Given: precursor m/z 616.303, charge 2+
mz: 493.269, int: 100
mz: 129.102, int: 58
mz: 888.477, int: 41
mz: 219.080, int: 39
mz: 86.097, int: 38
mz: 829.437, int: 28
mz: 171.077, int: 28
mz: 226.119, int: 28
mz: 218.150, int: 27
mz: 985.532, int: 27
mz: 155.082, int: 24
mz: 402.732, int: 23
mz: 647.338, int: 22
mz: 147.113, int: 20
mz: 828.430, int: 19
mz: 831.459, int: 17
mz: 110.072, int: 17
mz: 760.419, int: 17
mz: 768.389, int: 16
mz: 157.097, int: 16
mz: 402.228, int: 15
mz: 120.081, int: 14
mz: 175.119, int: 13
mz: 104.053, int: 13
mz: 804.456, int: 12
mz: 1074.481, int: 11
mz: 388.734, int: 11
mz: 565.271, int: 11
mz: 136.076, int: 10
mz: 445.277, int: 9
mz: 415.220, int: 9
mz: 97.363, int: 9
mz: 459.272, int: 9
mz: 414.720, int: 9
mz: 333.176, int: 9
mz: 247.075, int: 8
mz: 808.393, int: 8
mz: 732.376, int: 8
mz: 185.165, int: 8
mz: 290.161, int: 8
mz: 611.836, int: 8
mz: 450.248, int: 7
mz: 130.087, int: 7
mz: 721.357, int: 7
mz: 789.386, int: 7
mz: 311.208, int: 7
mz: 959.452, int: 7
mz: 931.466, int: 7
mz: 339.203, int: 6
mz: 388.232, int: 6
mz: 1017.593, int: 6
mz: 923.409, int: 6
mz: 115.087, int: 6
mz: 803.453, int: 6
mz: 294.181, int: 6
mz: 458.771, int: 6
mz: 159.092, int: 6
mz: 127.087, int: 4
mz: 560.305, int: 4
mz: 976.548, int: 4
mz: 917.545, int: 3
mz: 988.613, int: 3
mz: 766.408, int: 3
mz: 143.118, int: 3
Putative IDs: {"DMPGALSNIDAK": 0.99}
PTMs: none
Elemental formula: C51H86N14O19S
Calculated mass: 1230.5914 Da
From protein: Cobaltochelatase subunit CobT (Pden_2191, A1B439)
Residues: 109-120
Species: Paracoccus denitrificans
Neutral mass: 1230.591 Da
Order not fixed by the main ion series: D1-M2, N8-I9
Assignments:
m/z 147.113: y1
m/z 218.150: y2
m/z 333.176: y3
m/z 560.305: y5
m/z 647.338: y6
m/z 760.419: y7
m/z 831.459: y8
m/z 888.477: y9
m/z 985.532: y10
m/z 493.269: y10(2+)
m/z 247.075: b2
m/z 129.102: y1-H2O
m/z 130.087: y1-NH3
m/z 219.080: a2
m/z 127.087: internal PG-CO
m/z 155.082: internal PG
m/z 226.119: internal PGA
m/z 339.203: internal PGAL
m/z 86.097: imm. L/I
m/z 104.053: imm. M

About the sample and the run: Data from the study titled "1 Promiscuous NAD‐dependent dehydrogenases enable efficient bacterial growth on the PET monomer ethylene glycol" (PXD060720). Source species: Paracoccus denitrificans SD1. The sample: material: cells. The protease used was trypsin. Setup: Orbitrap Exploris 480, HCD.